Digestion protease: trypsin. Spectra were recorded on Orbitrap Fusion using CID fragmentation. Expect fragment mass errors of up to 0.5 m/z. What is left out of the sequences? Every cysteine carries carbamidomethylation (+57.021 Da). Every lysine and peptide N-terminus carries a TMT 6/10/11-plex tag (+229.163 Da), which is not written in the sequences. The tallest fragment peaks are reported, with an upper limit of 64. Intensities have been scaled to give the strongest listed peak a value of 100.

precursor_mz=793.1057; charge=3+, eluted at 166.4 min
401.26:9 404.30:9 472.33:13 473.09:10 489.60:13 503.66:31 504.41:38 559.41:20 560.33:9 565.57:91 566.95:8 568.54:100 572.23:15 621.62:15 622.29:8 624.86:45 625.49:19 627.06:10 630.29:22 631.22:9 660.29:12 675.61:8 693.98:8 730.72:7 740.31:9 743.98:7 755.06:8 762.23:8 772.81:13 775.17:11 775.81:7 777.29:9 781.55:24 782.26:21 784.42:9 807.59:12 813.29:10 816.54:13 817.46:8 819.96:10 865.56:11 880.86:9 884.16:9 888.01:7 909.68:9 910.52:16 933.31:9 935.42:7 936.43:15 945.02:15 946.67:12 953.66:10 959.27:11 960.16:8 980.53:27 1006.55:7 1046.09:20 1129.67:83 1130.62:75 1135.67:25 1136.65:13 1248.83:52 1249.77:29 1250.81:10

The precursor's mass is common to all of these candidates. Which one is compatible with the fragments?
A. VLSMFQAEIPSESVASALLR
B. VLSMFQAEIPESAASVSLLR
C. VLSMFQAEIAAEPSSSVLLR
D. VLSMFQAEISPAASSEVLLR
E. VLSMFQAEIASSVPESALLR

Selected: A, VLSMFQAEIPSESVASALLR. Series b and y, matched ions: 15 for A, 11 for B, 10 for C, 11 for D and 13 for E.

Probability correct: 99%
Annotated peaks: {"y3": 401.26, "y4": 472.33, "y5": 559.41, "y8": 816.54, "y11": 1129.67, "y11 2+": 565.57, "b5": 807.59, "b7": 1006.55, "b8": 1135.67, "b8 2+": 568.54, "b9": 1248.83, "b9 2+": 624.86, "b12 2+": 781.55, "b16 2+": 953.66, "b14-H2O 2+": 865.56, "y5 isotope": 560.33, "y8 isotope": 817.46, "y11 isotope": 1130.62, "b8 isotope": 1136.65, "b9 isotope": 1249.77}